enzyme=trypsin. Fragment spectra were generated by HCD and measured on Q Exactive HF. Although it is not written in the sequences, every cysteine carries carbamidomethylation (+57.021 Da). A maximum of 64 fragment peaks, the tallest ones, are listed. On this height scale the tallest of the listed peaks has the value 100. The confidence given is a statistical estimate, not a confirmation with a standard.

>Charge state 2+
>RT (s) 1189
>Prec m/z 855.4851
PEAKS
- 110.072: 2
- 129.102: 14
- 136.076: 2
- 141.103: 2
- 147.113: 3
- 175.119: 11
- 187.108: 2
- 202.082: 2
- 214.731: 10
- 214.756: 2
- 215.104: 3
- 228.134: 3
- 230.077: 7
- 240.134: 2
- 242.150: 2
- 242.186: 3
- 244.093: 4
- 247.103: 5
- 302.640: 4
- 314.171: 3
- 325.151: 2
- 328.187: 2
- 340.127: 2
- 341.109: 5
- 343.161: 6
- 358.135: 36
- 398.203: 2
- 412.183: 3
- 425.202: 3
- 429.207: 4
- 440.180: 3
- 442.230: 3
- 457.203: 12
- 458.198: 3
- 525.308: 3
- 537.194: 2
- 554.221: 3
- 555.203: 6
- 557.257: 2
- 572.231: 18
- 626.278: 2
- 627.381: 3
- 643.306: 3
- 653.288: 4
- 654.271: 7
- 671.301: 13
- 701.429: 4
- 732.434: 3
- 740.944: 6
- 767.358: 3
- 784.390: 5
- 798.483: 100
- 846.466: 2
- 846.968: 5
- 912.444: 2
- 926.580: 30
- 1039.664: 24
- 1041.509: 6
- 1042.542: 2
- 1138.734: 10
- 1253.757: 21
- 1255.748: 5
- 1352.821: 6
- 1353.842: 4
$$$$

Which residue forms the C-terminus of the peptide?
Residue: arginine (R).

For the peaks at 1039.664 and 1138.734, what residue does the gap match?
The difference is 99.070, which corresponds to valine (V), residue mass 99.068.

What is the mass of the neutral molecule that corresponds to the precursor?
Taking the proton mass 1.00728 off the m/z and then multiplying by 2 gives 1708.956 Da.

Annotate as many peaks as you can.
- y1, 175.119
- y7, 701.429
- y8, 798.483
- y9, 926.580
- y10, 1039.664
- y11, 1138.734
- y12, 1253.757
- y12++, 627.381
- y13, 1352.821
- y14++, 740.944
- b2, 230.077
- b3, 358.135
- b4, 457.203
- b5, 572.231
- b6, 671.301
- b7, 784.390
- y14-NH3++, 732.434
- b3-H2O, 340.127
- b3-NH3, 341.109
- b4-NH3, 440.180
- b5-H2O, 554.221
- b5-NH3, 555.203
- b6-H2O, 653.288
- b6-NH3, 654.271
- b7-NH3, 767.358
- a2, 202.082
- a4, 429.207
- a6, 643.306
- p-H2O++, 846.466
- p-NH3++, 846.968
- internal VD-CO, 187.108
- internal VD, 215.104
- internal QV, 228.134
- internal LK, 242.186
- internal DQ, 244.093
- internal VDV, 314.171
- internal DVL, 328.187
- internal DQV, 343.161
- internal PGATA, 398.203
- internal QVDV, 442.230

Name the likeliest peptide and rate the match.
1. NDQVDVLKPGATAILR | high, 99%

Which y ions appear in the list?
y1, y7, y8, y9, y10, y11, y12, y13 and y14.

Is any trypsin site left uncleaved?
None.